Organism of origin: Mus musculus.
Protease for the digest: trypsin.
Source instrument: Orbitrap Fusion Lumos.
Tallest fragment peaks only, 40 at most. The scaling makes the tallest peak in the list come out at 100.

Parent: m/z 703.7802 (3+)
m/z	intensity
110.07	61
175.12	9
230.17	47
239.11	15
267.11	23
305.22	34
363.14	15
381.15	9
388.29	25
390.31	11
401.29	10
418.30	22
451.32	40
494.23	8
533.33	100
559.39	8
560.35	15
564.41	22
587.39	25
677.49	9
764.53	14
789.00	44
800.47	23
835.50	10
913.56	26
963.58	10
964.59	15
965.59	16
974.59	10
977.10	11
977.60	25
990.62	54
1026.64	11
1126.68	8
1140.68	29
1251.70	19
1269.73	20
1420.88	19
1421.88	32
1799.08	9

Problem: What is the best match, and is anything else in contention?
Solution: (+304.21)-LDPGK(+304.21)PESILK(+304.21)
Certainty: firm, 99%

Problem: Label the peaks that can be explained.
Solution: y1 at 451.32; y2 at 564.41; y3 at 677.49; y4 at 764.53; y6 at 990.62; y9^2+ at 789.00; b1 at 418.30; b2 at 533.33; b5^2+ at 560.35; a1 at 390.31; internal PGK(+304.21) at 587.39; cleaved tag at 305.22

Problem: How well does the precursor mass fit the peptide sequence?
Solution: Calc. m/z 703.7748, error +7.6 ppm.

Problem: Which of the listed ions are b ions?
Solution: b1, b2 and b5.

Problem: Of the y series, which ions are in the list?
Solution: y1, y2, y3, y4, y6 and y9.